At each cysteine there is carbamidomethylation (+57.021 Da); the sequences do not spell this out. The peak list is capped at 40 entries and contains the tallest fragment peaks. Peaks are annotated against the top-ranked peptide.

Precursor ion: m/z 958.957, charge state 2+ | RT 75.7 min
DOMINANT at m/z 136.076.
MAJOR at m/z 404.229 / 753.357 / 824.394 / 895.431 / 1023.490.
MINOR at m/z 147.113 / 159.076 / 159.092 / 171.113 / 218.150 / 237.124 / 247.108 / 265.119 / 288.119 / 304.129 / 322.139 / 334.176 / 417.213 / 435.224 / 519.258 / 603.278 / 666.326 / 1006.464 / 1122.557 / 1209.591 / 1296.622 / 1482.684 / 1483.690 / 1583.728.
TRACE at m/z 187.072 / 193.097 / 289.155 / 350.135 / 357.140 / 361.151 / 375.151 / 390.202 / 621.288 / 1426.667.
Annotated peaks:
Y immonium	136.076
y(1)	147.113
TG internal	159.076
W immonium	159.092
b(2)	171.113
GE internal	187.072
y(2)	218.150
YT-CO internal	237.124
YT-H2O internal	247.108
YT internal	265.119
TGE internal	288.119
GYT-H2O internal	304.129
GYT internal	322.139
b(3)	334.176
SFD internal	350.135
TGES internal	375.151
y(3)	404.229
b(4)-H2O	417.213
b(4)	435.224
y(4)	519.258
b(6)-H2O	603.278
b(6)	621.288
y(5)	666.326
y(6)	753.357
y(7)	824.394
y(8)	895.431
y(9)-NH3	1006.464
y(9)	1023.490
y(10)	1122.557
y(11)	1209.591
y(12)	1296.622
y(14)	1482.684
y(14) isotope	1483.690
y(15)	1583.728
Plausible peptides:
  LGYTGESSVQAASFDWAK (99%)
Chemical formula: C86H125N21O29
Theoretical neutral mass: 1915.8952 Da
Share of listed intensity explained: 95%
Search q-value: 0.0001
Measured neutral mass: 1915.899 Da
Order not fixed by the main ion series: L1-G2, G5-E6

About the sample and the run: Protein digestion was performed with trypsin. Data acquired on Q Exactive.